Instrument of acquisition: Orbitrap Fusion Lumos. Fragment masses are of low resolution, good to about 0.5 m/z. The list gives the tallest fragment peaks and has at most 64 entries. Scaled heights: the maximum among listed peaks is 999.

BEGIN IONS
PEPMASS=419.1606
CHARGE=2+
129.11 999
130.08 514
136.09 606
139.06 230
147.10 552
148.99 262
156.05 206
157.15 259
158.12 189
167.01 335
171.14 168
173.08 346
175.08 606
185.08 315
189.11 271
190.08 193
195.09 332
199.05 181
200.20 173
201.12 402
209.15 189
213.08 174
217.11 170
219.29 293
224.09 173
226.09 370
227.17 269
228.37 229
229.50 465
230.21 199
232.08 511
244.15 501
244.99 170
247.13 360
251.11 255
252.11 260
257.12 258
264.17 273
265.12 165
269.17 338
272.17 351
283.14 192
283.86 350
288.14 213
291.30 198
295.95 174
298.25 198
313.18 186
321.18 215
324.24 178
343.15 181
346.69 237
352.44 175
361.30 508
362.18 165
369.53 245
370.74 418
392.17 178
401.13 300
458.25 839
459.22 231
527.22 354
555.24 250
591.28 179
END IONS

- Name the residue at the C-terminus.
  Arginine, written R.

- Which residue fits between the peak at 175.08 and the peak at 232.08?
  Subtraction gives 57.00, which matches the residue mass of glycine (G) (57.02).

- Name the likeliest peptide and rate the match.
  DPS[+79.9663]PEGR
Match probability: 99%

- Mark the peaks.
  458.25  y4
175.08  y1
232.08  y2
361.30  y3
527.22  y5-H3PO4
195.09  b2-H2O
185.08  a2
459.22  y4 iso1
213.08  b2
362.18  y3 iso1

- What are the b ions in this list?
  b2.